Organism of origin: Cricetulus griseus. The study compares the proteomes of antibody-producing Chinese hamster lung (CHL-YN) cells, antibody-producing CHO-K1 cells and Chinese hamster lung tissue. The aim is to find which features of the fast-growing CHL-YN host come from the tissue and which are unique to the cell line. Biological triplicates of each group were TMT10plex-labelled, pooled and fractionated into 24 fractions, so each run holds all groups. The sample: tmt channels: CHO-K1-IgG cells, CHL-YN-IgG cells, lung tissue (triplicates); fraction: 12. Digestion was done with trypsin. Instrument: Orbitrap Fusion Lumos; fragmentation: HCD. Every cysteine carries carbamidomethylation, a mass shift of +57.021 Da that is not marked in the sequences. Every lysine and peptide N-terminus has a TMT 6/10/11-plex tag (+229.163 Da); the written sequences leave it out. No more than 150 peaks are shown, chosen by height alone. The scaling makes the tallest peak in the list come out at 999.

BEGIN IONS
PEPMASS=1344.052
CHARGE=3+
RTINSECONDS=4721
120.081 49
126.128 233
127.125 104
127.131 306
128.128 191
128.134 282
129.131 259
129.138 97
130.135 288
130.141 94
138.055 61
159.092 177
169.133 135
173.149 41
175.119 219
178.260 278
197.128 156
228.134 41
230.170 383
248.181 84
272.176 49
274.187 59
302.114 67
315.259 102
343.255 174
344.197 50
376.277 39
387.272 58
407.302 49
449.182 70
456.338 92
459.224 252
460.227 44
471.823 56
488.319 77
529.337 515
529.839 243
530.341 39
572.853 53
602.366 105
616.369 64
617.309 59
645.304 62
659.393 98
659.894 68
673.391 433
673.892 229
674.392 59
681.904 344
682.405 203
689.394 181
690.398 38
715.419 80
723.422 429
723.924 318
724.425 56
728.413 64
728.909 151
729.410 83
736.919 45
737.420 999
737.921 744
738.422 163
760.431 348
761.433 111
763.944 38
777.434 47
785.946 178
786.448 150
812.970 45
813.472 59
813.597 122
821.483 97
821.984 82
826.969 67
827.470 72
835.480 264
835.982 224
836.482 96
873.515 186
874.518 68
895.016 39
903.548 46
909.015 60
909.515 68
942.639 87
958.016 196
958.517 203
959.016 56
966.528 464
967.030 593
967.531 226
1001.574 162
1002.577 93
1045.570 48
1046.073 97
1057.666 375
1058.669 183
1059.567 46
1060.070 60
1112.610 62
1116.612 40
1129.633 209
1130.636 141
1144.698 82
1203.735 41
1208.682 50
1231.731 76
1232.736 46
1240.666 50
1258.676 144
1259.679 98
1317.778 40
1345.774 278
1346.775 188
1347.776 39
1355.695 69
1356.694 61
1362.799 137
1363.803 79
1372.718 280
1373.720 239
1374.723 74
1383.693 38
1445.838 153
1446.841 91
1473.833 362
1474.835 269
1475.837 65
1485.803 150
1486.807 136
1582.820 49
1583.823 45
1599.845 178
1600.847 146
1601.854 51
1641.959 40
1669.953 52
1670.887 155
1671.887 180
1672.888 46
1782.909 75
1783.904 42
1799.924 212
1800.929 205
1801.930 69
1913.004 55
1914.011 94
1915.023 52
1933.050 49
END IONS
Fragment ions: 175.12 y1; 274.19 y2; 387.27 y3; 488.32 y4; 602.37 y5; 689.39 y6; 760.43 y7; 873.52 y8; 1001.57 y9; 1129.63 y10; 1258.68 y11; 1372.72 y12; 1485.80 y13; 1599.85 y14; 1670.89 y15; 1799.92 y16; 1913.00 y17; 343.26 b1; 456.34 b2; 813.60 b3; 407.30 b3^2; 942.64 b4; 471.82 b4^2; 1057.67 b5; 529.34 b5^2; 1144.70 b6; 572.85 b6^2; 1231.73 b7; 616.37 b7^2; 1345.77 b8; 673.39 b8^2; 1473.83 b9; 737.42 b9^2; 785.95 b10^2; 1669.95 b11; 835.48 b11^2; 909.02 b12^2; 966.53 b13^2; 1059.57 b14^2; 1112.61 y10-NH3; 1240.67 y11-H2O; 1355.70 y12-NH3; 1582.82 y14-NH3; 1782.91 y16-NH3; 728.41 b9-H2O^2; 728.91 b9-NH3^2; 777.43 b10-NH3^2; 826.97 b11-NH3^2; 958.02 b13-NH3^2; 315.26 a1; 1203.74 a7; 1317.78 a8; 1445.84 a9; 1641.96 a11; 169.13 PV-CO internal; 197.13 PV internal; 228.13 NL internal; 302.11 DW internal; 344.20 PVF internal; 449.18 FDW internal; 459.22 PVFD internal; 645.30 PVFDW internal; 715.42 LKED internal; 120.08 imm(F); 159.09 imm(W); 230.17 whole tag; 126.13 tag reporter; 127.13 tag reporter; 127.13 tag reporter; 128.13 tag reporter; 128.13 tag reporter; 129.13 tag reporter; 129.14 tag reporter; 130.14 tag reporter; 130.14 tag reporter; 460.23 PVFD internal M+1; 529.84 b5^2 M+1; 530.34 b5^2 M+2; 673.89 b8^2 M+1; 674.39 b8^2 M+2; 690.40 y6 M+1; 729.41 b9-NH3^2 M+1; 737.92 b9^2 M+1; 738.42 b9^2 M+2; 761.43 y7 M+1; 786.45 b10^2 M+1; 827.47 b11-NH3^2 M+1; 835.98 b11^2 M+1; 836.48 b11^2 M+2; 874.52 y8 M+1; 909.52 b12^2 M+1; 958.52 b13-NH3^2 M+1; 959.02 b13-NH3^2 M+2; 967.03 b13^2 M+1; 967.53 b13^2 M+2; 1002.58 y9 M+1; 1058.67 b5 M+1; 1060.07 b14^2 M+1; 1130.64 y10 M+1; 1232.74 b7 M+1; 1259.68 y11 M+1; 1346.78 b8 M+1; 1347.78 b8 M+2; 1356.69 y12-NH3 M+1; 1373.72 y12 M+1; 1374.72 y12 M+2; 1446.84 a9 M+1; 1474.84 b9 M+1; 1475.84 b9 M+2; 1486.81 y13 M+1; 1583.82 y14-NH3 M+1; 1600.85 y14 M+1; 1601.85 y14 M+2; 1671.89 y15 M+1; 1672.89 y15 M+2; 1783.90 y16-NH3 M+1; 1800.93 y16 M+1; 1801.93 y16 M+2; 1914.01 y17 M+1; 1915.02 y17 M+2
Peptide call: LLKEDSSNQPVFDWIEANLNEQQIASNTLVR
Reliability: very strong
Next best: none
Modifications: only the fixed ones; Formula: C172[13C]8H287N45[15N]2O57; Monoisotopic mass: 4029.1213 Da; Backbone bonds with an ion: 30 of 30; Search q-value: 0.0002